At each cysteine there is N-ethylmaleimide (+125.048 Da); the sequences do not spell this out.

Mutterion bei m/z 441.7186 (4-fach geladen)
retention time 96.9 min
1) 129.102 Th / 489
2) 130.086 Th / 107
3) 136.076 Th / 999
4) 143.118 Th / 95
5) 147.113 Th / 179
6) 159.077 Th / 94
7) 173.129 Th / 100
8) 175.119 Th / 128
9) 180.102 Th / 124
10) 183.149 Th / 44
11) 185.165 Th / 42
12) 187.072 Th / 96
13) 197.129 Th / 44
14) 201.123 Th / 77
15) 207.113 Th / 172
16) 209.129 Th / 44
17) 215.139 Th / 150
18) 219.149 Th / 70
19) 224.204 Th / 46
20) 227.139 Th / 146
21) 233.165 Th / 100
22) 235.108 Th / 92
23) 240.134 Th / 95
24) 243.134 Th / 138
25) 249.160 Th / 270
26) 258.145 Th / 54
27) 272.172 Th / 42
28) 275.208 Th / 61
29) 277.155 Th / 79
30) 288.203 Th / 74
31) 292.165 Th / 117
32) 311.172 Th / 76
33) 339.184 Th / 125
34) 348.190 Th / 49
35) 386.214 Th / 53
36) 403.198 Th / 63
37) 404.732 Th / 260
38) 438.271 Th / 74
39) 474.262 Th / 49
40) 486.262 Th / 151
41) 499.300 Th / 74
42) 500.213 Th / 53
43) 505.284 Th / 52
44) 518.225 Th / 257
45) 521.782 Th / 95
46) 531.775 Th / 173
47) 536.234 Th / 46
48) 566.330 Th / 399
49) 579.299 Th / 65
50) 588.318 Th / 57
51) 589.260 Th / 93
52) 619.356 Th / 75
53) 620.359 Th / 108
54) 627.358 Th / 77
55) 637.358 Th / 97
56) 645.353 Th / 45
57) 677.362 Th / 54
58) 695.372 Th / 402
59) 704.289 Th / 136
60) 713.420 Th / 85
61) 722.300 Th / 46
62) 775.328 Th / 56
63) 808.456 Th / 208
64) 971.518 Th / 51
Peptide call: EKYDADAYLEGAYKK
Confidence: 99%
PTMs: none
Calculated mass: 1762.8414 Da
Error: +2.2 ppm
Bonds covered: 11 of 14
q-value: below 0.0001
Protein match: Kismet, isoform C (kis, B7Z002)
Species: Drosophila melanogaster
Residues whose order the peaks leave open: E1-K2, Y3-D4, G11-A12
Marked peaks: 129.102 is y1-H2O; 130.086 is y1-NH3; 136.076 is immonium Y; 147.113 is y1; 159.077 is int DA-CO; 187.072 is int DA; 207.113 is int AY-CO; 215.139 is int LE-CO; 235.108 is int AY; 240.134 is b2-H2O; 243.134 is int LE; 249.160 is int YL-CO; 258.145 is b2; 275.208 is y2; 277.155 is int YL; 292.165 is int KY; 339.184 is y6-H2O++; 348.190 is y6++; 403.198 is b3-H2O; 404.732 is y7++; 438.271 is y3; 486.262 is y8++; 518.225 is b4-H2O; 521.782 is y9++; 536.234 is b4; 566.330 is y5; 579.299 is y10++; 589.260 is b5-H2O; 677.362 is y6-H2O; 695.372 is y6; 704.289 is b6-H2O; 722.300 is b6; 775.328 is b7-H2O; 808.456 is y7; 971.518 is y8

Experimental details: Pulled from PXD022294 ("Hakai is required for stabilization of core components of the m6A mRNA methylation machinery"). Sample species: Drosophila melanogaster. The peptides come from proteins digested with trypsin. Spectra were acquired by HCD fragmentation; the instrument was Q Exactive Plus.